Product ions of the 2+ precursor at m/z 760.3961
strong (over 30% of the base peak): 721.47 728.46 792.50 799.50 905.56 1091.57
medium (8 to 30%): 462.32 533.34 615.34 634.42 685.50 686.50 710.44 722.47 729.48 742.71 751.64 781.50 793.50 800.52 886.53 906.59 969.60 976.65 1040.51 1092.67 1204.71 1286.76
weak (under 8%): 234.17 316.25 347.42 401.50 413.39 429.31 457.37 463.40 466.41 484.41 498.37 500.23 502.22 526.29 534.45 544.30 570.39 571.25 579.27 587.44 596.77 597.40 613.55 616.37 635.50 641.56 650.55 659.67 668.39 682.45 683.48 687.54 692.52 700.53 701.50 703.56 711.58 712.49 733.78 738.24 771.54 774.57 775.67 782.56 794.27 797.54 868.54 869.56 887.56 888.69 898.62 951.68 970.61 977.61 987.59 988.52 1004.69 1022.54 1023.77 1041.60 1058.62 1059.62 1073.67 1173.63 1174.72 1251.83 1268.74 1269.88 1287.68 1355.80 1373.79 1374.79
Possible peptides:
* SDLIDAIASTADLSK, 0.99
Chemical formula: C64H110N16O26; Calculated monoisotopic mass: 1518.7777 Da; Mass error: -0.0 ppm; Matched intensity: 83%; Residues the ladder does not order: S1-L3
Annotated peaks:
234.17	y2+
316.25	b3+
347.42	y3+
429.31	b4+
462.32	y4+
463.40	y4+ 13C
526.29	b5-H2O+
533.34	y5+
534.45	y5+ 13C
544.30	b5+
597.40	b6-H2O+
615.34	b6+
634.42	y6+
635.50	y6+ 13C
700.53	a7+
710.44	b7-H2O+
711.58	b7-H2O+ 13C
721.47	y7+
722.47	y7+ 13C
728.46	b7+
729.48	b7+ 13C
751.64	precursor-H2O++
774.57	y8-H2O+
775.67	y8-H2O+ 13C
781.50	b8-H2O+
782.56	b8-H2O+ 13C
792.50	y8+
793.50	y8+ 13C
799.50	b8+
800.52	b8+ 13C
868.54	b9-H2O+
869.56	b9-H2O+ 13C
886.53	b9+
905.56	y9+
906.59	y9+ 13C
969.60	b10-H2O+
970.61	b10-H2O+ 13C
976.65	y10+
977.61	y10+ 13C
987.59	b10+
988.52	b10+ 13C
1040.51	b11-H2O+
1041.60	b11-H2O+ 13C
1058.62	b11+
1073.67	y11-H2O+
1091.57	y11+
1092.67	y11+ 13C
1173.63	b12+
1174.72	b12+ 13C
1204.71	y12+
1268.74	b13-H2O+
1269.88	b13-H2O+ 13C
1286.76	b13+
1287.68	b13+ 13C
1373.79	b14+
1374.79	b14+ 13C

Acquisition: The study covers Bathymodiolus thermophilus and Bathymodiolus azoricus. Recorded for this sample: material: gill tissue. The protease used was trypsin. Fragment m/z values are accurate only to about 0.5.